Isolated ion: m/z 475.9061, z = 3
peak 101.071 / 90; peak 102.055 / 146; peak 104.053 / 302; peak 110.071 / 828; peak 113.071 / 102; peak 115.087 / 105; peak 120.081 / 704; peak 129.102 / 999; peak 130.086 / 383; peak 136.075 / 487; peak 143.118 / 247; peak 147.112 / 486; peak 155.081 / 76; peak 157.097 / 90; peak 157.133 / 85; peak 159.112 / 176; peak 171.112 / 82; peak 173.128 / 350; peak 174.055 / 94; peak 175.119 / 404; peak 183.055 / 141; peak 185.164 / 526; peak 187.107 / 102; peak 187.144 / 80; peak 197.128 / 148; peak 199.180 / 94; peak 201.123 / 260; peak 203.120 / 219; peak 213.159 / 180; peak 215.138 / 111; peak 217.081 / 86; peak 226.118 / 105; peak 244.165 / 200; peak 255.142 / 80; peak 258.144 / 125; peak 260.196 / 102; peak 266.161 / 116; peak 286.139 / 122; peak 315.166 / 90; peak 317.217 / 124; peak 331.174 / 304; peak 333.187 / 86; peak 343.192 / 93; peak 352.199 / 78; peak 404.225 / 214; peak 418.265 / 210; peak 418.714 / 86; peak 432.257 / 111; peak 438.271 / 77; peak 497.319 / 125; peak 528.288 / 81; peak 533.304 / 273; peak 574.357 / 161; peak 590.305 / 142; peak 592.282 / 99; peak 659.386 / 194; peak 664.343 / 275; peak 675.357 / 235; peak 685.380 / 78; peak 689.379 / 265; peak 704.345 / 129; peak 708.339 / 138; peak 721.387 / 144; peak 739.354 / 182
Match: HKPGEGMDGVTGLK
Posterior probability: 90%
Theoretical neutral mass: 1424.7082 Da; Explained intensity: 37%; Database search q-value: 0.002; From protein: DNA replication licensing factor Mcm6 (Mcm6, Q9V461); Location: 264-277; Measured neutral mass: 1424.696 Da
Peak labels: 102.055 is E immonium, 104.053 is M immonium, 110.071 is H immonium, 129.102 is y1-H2O, 130.086 is y1-NH3, 147.112 is y1, 159.112 is y3(2+), 201.123 is y4-NH3(2+), 258.144 is GVT internal, 260.196 is y2, 266.161 is b2, 315.166 is GVTG internal, 317.217 is y3, 418.265 is y4, 574.357 is y6, 689.379 is y7

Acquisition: Material from Drosophila melanogaster was analysed. Digested with trypsin. Instrument: Q Exactive, HCD.